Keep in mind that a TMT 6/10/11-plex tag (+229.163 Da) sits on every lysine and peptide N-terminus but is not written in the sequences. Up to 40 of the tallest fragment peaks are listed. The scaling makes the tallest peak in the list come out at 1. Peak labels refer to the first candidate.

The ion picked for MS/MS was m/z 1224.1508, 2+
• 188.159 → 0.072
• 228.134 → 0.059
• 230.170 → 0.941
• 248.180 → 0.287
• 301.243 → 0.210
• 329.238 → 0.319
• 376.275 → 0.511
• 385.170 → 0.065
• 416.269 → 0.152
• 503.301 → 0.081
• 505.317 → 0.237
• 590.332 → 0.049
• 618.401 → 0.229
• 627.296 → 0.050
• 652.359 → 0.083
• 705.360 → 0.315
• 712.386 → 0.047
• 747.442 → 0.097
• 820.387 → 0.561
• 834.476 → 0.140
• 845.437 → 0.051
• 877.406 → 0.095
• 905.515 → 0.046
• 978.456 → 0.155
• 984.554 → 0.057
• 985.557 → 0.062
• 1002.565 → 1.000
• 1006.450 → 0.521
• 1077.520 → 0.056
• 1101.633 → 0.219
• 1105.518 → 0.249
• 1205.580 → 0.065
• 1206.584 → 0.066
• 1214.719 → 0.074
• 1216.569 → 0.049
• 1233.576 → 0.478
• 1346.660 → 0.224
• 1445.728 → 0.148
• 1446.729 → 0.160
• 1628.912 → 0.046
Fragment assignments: 376.28 = y1 +K, 505.32 = y2 +E, 618.40 = y3 +L, 747.44 = y4 +E, 834.48 = y5 +S, 905.52 = y6 +A, 1002.57 = y7 +P, 1101.63 = y8 +V, 1214.72 = y9 +I, 329.24 = b1 +V, 416.27 = b2 +S, 503.30 = b3 +S, 590.33 = b4 +S, 705.36 = b5 +D, 820.39 = b6 +D, 877.41 = b7 +G, 1006.45 = b8 +E, 1105.52 = b9 +V, 1233.58 = b10 +Q, 1346.66 = b11 +I, 1445.73 = b12 +V, 984.55 = y7-H2O, 301.24 = a1, 978.46 = a8, 1077.52 = a9, 1205.58 = a10, 228.13 = internal-VQ, 385.17 = internal-PASE, 627.30 = internal-PASELE, 230.17 = whole tag, 985.56 = y7-H2O isotope, 1206.58 = a10 isotope, 1446.73 = b12 isotope
ID: VSSSDDGEVQIVPASELEK (prob. 0.99)
Formula: C99[13C]8H177N23[15N]2O39 | Calculated monoisotopic mass: 2446.2845 Da | Mass error: +1.1 ppm | Matched intensity: 92% | Neutral mass: 2446.287 Da

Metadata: The sample originates from Drosophila melanogaster. Enzyme used for proteolysis: trypsin. Spectra from Orbitrap Fusion, fragmentation method HCD.